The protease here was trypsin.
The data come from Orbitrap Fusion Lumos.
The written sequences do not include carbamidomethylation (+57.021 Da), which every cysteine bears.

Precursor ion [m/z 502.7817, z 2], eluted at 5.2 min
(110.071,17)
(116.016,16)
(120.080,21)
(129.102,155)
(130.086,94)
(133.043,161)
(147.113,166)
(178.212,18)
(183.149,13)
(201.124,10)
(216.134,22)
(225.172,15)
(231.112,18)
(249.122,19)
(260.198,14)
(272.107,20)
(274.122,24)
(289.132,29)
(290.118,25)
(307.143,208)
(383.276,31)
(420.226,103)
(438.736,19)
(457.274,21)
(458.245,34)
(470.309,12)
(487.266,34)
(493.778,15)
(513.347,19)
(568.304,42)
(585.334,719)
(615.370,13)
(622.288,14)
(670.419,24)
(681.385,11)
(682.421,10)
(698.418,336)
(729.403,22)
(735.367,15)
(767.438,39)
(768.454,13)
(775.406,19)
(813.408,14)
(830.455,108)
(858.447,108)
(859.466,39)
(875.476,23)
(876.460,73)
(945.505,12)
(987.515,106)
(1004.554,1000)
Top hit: RIISDLCK (0.99)
Modifications: only the fixed ones
Chemical formula: C42H77N13O13S
Calculated mass: 1003.5485 Da
Precursor mass error: +0.4 ppm
Bonds covered: 6 of 7
Residues the ladder does not order: R1-I2
Annotation:
147.113 → y1
307.143 → y2
420.226 → y3
622.288 → y5
735.367 → y6
383.276 → b3
470.309 → b4
585.334 → b5
698.418 → b6
858.447 → b7
129.102 → y1-H2O
130.086 → y1-NH3
289.132 → y2-H2O
290.118 → y2-NH3
568.304 → b5-NH3
681.385 → b6-NH3
670.419 → a6
830.455 → a7
493.778 → precursor-H2O^2+
1004.554 → precursor
201.124 → int(IS)
274.122 → int(LC)
133.043 → C(cam) immonium